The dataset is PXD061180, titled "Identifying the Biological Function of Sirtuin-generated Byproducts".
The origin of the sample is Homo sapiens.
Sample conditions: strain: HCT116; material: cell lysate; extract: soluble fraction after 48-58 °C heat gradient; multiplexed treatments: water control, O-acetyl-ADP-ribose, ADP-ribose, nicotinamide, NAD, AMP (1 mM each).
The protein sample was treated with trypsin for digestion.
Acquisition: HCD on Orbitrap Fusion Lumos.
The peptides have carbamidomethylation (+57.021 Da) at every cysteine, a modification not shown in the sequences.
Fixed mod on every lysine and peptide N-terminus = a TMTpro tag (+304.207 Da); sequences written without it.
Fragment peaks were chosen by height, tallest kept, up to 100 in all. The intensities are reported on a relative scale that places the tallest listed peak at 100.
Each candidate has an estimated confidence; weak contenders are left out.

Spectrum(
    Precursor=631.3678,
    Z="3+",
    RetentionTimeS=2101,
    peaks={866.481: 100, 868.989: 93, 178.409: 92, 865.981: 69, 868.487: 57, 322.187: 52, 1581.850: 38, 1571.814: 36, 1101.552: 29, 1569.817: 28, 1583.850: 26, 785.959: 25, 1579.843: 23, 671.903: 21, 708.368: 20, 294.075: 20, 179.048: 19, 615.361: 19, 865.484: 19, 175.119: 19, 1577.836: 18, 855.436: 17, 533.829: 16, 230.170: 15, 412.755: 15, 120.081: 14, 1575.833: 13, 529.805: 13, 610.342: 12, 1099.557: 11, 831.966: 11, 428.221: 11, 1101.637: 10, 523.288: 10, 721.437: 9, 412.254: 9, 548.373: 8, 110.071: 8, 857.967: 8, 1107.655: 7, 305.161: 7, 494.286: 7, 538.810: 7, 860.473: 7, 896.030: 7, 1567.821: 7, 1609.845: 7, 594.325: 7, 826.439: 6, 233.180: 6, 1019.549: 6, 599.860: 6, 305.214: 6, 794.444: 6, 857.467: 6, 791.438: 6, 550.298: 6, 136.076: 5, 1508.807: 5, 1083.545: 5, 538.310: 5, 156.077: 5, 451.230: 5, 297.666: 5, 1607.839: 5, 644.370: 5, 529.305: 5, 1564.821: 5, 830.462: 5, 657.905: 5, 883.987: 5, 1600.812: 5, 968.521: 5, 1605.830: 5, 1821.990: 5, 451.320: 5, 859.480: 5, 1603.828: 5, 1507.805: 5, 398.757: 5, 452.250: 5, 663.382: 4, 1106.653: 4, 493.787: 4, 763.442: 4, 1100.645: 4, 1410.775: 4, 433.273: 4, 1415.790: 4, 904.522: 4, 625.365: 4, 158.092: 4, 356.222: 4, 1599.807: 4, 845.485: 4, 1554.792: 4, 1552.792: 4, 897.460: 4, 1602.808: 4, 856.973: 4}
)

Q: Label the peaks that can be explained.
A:
mz,ion
175.119,y1 +R
322.187,y2 +F
451.230,y3 +E
550.298,y4 +V
663.382,y5 +L
826.439,y6 +Y
433.273,b2 +GA
533.829,b5 2+ +SNK
615.361,b6 2+ +Y
671.903,b7 2+ +L
721.437,b8 2+ +V
785.959,b9 2+ +E
158.092,y1-NH3
305.161,y2-NH3
625.365,prec-H2O 3+
120.081,immonium F
136.076,immonium Y
305.214,tag ion

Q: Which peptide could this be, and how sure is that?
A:
1. GASNKYLVEFR, probability 0.99

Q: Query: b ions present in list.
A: b2, b5, b6, b7, b8 and b9.